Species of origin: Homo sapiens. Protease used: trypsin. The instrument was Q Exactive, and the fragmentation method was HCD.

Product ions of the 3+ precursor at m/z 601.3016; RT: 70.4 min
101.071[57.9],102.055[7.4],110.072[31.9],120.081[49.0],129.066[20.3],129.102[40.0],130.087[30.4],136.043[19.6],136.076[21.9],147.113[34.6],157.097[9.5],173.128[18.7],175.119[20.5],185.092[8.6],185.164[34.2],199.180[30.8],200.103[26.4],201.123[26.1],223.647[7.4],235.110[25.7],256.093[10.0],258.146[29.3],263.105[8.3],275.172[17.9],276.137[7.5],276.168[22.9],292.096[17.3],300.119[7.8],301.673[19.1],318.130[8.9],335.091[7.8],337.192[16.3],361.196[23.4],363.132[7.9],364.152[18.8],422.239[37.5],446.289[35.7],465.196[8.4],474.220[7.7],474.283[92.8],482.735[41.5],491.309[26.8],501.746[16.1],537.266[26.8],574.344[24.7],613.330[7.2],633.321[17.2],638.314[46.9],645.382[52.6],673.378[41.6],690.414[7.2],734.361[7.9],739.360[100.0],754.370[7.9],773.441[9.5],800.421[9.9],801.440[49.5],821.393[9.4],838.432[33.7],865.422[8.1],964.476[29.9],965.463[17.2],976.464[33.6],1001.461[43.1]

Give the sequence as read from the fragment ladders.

For the precursor at m/z 601.3016 in charge state 3+, the neutral mass is 1800.883 Da.

y ladder from the C-terminus, baseline water + proton = 19.018:
y1 147.113: +128.095 = K
y2 275.172: +128.059 = Q
y3 422.239: +147.067 = F
y4 537.266: +115.027 = D
y5 638.314: +101.048 = T
y6 739.360: +101.046 = T
y7 838.432: +99.072 = V
y8 1001.461: +163.029 = M(+31.99)
Taking the last y ion from MH+ leaves 800.43 = a gap (residues unknown)

From a start of one proton (1.007), the b ions read from the N-terminal end:
b? 361.196: +360.189 = a gap (residues unknown)
b? 474.283: +113.087 = L/I
b? 673.378: +199.095 = perhaps A + Q (order unknown)
b? 801.440: +128.062 = Q
b? 964.476: +163.036 = M(+31.99)

Reading, N- to C-terminus: <360.189>L<199.095>QM(+31.99)VTTDFQK (unresolved stretches are given as masses). I and L are not distinguished.

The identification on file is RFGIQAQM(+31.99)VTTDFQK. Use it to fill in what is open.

360.189 = RFG (calculated 360.191)
199.095 = QA (calculated 199.096)
Calculated mass 1800.883 Da; observed 1800.883 Da.

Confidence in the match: probable
Ions assigned:
m/z 147.113: y1
m/z 275.172: y2
m/z 422.239: y3
m/z 537.266: y4
m/z 638.314: y5
m/z 739.360: y6
m/z 838.432: y7
m/z 1001.461: y8
m/z 361.196: b3
m/z 474.283: b4
m/z 301.673: b5 2+
m/z 673.378: b6
m/z 337.192: b6 2+
m/z 801.440: b7
m/z 964.476: b8
m/z 482.735: b8 2+
m/z 633.321: b11 2+
m/z 129.102: y1-H2O
m/z 130.087: y1-NH3
m/z 258.146: y2-NH3
m/z 821.393: y7-NH3
m/z 474.220: b8-NH3 2+
m/z 446.289: a4
m/z 645.382: a6
m/z 773.441: a7
m/z 173.128: internal VT-CO
m/z 200.103: internal QA
m/z 201.123: internal VT
m/z 235.110: internal M(+31.99)V-CO
m/z 263.105: internal M(+31.99)V
m/z 292.096: internal QM(+31.99)
m/z 300.119: internal TTD-H2O
m/z 318.130: internal TTD
m/z 363.132: internal AQM(+31.99)
m/z 364.152: internal M(+31.99)VT
m/z 465.196: internal TTDF
m/z 101.071: immonium Q
m/z 120.081: immonium F